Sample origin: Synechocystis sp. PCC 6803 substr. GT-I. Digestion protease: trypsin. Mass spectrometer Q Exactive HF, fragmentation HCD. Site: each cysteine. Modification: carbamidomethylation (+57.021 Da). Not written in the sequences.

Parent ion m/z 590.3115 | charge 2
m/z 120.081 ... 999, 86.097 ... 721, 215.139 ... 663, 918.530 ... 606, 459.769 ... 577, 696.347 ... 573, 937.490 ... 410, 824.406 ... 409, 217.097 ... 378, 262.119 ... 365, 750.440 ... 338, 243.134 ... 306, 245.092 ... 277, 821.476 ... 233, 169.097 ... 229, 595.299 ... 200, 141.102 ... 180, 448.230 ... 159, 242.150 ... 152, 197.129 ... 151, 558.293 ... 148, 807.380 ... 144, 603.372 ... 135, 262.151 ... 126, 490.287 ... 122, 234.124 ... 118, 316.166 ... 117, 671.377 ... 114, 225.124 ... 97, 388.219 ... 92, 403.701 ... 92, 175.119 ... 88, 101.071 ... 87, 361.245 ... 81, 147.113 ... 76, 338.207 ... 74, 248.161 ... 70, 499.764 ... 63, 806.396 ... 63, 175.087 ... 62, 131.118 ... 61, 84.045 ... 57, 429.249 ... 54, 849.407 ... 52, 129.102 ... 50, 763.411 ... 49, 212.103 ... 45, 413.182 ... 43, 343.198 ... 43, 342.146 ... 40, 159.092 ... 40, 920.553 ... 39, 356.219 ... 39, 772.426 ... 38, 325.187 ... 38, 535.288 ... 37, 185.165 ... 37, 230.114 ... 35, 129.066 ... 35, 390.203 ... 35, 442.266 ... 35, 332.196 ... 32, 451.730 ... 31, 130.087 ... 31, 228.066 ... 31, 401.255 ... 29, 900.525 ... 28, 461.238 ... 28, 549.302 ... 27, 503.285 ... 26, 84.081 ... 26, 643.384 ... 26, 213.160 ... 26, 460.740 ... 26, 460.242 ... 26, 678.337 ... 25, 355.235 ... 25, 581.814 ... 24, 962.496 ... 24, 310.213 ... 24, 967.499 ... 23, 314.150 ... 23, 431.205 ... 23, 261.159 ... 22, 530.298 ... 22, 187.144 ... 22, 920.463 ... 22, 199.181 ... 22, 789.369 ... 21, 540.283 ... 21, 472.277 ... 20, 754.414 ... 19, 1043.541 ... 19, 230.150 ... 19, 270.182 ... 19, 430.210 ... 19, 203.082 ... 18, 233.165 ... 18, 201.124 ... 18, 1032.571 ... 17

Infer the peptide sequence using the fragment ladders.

The precursor has m/z 590.3115 and charge 2+, which gives a neutral mass of 1178.608 Da.

y series | from C-terminus | start H2O + H+ (19.018):
y1 175.119: +156.101 = R
y2 262.151: +87.032 = S
y3 448.230: +186.079 = W
y4 595.299: +147.069 = F
y5 696.347: +101.048 = T
y6 824.406: +128.059 = Q
y7 937.490: +113.084 = L/I
Going from the last y ion to the whole peptide (MH+): 242.13 = a gap that fits E + L/I, or K + N (order open)

b series, reading in from the N-terminus, initial value a proton (1.007):
b2 243.134: +242.127 = a gap that fits E + L/I, or K + N (order open)
b3 356.219: +113.085 = L/I

Reading, N- to C-terminus: <gap 242.127>LQTFWSR (unresolved stretches are given as masses). L stands for leucine or isoleucine, which have the same mass.

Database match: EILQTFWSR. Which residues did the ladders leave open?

The gap of 242.127 is EI, calculated 242.127.
The whole peptide comes to 1178.608 Da, against 1178.608 measured.

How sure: high
Ion assignments: 120.081 -> imm(F), 86.097 -> imm(L/I), 215.139 -> a2, 696.347 -> y5, 937.490 -> y7, 824.406 -> y6, 243.134 -> b2, 595.299 -> y4, 448.230 -> y3, 242.150 -> internal LQ, 807.380 -> y6-NH3, 262.151 -> y2, 225.124 -> b2-H2O, 403.701 -> y6-H2O²⁺, 175.119 -> y1, 101.071 -> imm(Q), 338.207 -> b3-H2O, 806.396 -> y6-H2O, 84.045 -> imm(E-H2O), 212.103 -> internal QT-H2O, 343.198 -> internal LQT, 159.092 -> imm(W), 356.219 -> b3, 325.187 -> internal LQT-H2O, 230.114 -> internal QT, 461.238 -> y7-NH3²⁺ isotope, 460.740 -> y7-NH3²⁺, 460.242 -> y7-H2O²⁺, 678.337 -> y5-H2O, 355.235 -> internal ILQ, 431.205 -> y3-NH3, 920.463 -> y7-NH3, 1032.571 -> y8-H2O
Probable co-eluting peptide: FNPAFLELTK [z=2] - 147.113 -> y1, 248.161 -> y2, 262.119 -> b2, 361.245 -> y3, 430.210 -> b4, 490.287 -> y4, 603.372 -> y5, 750.440 -> y6, 821.476 -> y7, 918.530 -> y8